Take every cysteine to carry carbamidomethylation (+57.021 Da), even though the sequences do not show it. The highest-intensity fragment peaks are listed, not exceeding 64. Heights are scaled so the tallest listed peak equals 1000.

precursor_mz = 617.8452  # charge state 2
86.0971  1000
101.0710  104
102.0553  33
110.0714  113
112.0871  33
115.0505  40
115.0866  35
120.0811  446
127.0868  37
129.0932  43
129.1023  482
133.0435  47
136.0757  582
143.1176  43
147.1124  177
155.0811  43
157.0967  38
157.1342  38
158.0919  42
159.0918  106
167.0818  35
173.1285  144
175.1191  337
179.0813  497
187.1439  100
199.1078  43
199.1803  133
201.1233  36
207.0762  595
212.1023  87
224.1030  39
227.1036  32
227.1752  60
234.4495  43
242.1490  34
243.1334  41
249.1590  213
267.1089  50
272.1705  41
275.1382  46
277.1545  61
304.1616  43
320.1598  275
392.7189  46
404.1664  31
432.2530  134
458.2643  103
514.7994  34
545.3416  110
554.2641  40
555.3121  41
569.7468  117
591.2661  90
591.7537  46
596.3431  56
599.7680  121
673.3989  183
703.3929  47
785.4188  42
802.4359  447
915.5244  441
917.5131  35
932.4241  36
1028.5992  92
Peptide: [Carbamyl]-YLLEQLKER, confident, 99%
PTMs: carbamylation on the N-terminus
Chemical formula: C55H91N15O17
Precursor error: +3.3 ppm
Matched intensity: 62%
Bond coverage: 8 of 8
Protein: Cyclic GMP-AMP synthase (CGAS, Q8N884)
Protein positions: 415-423
Taxon: Homo sapiens
Residues the ladder does not order: none
Peak labels:
86.0971  1000 <immonium L/I>
101.0710  104 <immonium Q>
102.0553  33 <immonium E>
110.0714  113 <unknown>
112.0871  33 <immonium R-NH3>
115.0505  40 <unknown>
115.0866  35 <unknown>
120.0811  446 <unknown>
127.0868  37 <unknown>
129.0932  43 <unknown>
129.1023  482 <unknown>
133.0435  47 <unknown>
136.0757  582 <immonium Y>
143.1176  43 <unknown>
147.1124  177 <unknown>
155.0811  43 <unknown>
157.0967  38 <unknown>
157.1342  38 <unknown>
158.0919  42 <y1-NH3+>
159.0918  106 <unknown>
167.0818  35 <unknown>
173.1285  144 <unknown>
175.1191  337 <y1+>
179.0813  497 <a1+>
187.1439  100 <unknown>
199.1078  43 <unknown>
199.1803  133 <LL-CO internal>
201.1233  36 <unknown>
207.0762  595 <b1+>
212.1023  87 <unknown>
224.1030  39 <unknown>
227.1036  32 <unknown>
227.1752  60 <LL internal>
234.4495  43 <unknown>
242.1490  34 <QL internal>
243.1334  41 <LE internal>
249.1590  213 <unknown>
267.1089  50 <unknown>
272.1705  41 <unknown>
275.1382  46 <unknown>
277.1545  61 <unknown>
304.1616  43 <y2+>
320.1598  275 <b2+>
392.7189  46 <y6-H2O++>
404.1664  31 <unknown>
432.2530  134 <y3+>
458.2643  103 <y7++>
514.7994  34 <y8++>
545.3416  110 <y4+>
554.2641  40 <unknown>
555.3121  41 <unknown>
569.7468  117 <unknown>
591.2661  90 <unknown>
591.7537  46 <unknown>
596.3431  56 <unknown>
599.7680  121 <unknown>
673.3989  183 <y5+>
703.3929  47 <unknown>
785.4188  42 <b6-H2O+>
802.4359  447 <y6+>
915.5244  441 <y7+>
917.5131  35 <unknown>
932.4241  36 <unknown>
1028.5992  92 <y8+>

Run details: Origin (species): Homo sapiens. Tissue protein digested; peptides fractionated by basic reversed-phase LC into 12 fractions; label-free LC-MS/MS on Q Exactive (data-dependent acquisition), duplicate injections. Experimental condition: material: lung tissue; clinical group: lung squamous cell carcinoma tumor; method: label-free LC-MS/MS, Q Exactive, basic reversed-phase fractionation; fraction: bRPLC fraction 11. The digestion used trypsin. Fragment ions were generated by HCD.